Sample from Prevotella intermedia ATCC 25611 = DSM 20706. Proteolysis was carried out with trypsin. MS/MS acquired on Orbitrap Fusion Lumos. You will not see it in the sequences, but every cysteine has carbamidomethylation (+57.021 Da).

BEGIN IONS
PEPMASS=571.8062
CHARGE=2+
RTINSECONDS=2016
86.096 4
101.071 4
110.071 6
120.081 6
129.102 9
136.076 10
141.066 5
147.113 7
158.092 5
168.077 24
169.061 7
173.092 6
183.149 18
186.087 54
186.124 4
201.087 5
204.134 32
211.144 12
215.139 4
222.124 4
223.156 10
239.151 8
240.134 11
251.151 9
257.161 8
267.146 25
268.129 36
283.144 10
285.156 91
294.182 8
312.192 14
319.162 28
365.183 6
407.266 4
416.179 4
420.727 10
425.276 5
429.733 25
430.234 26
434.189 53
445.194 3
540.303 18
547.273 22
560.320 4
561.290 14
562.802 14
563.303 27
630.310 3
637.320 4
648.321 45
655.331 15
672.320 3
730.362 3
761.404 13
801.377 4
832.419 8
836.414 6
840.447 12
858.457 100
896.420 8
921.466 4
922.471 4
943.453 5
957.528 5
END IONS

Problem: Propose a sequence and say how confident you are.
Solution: QGVPLTLN[Deamidated]DGK (0.99)

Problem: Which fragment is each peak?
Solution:
| m/z | ion |
|---|---|
| 147.113 | y1 |
| 204.134 | y2 |
| 319.162 | y3 |
| 434.189 | y4 |
| 547.273 | y5 |
| 648.321 | y6 |
| 761.404 | y7 |
| 858.457 | y8 |
| 429.733 | y8^2 |
| 957.528 | y9 |
| 186.087 | b2 |
| 285.156 | b3 |
| 129.102 | y1-18 |
| 186.124 | y2-18 |
| 416.179 | y4-18 |
| 630.310 | y6-18 |
| 840.447 | y8-18 |
| 420.727 | y8-18^2 |
| 168.077 | b2-18 |
| 169.061 | b2-17 |
| 267.146 | b3-18 |
| 268.129 | b3-17 |
| 365.183 | b4-17 |
| 921.466 | b9-18 |
| 101.071 | a1 |
| 158.092 | a2 |
| 257.161 | a3 |
| 562.802 | parent-18^2 |
| 183.149 | int PL-28 |
| 211.144 | int PL |
| 215.139 | int LT |
| 294.182 | int PLT-18 |
| 312.192 | int PLT |
| 425.276 | int PLTL |
| 445.194 | int TLN[Deamidated]D |
| 540.303 | int PLTLN[Deamidated] |
| 655.331 | int PLTLN[Deamidated]D |
| 86.096 | imm. L/I |
| 430.234 | y8^2 iso1 |
| 922.471 | b9-18 iso1 |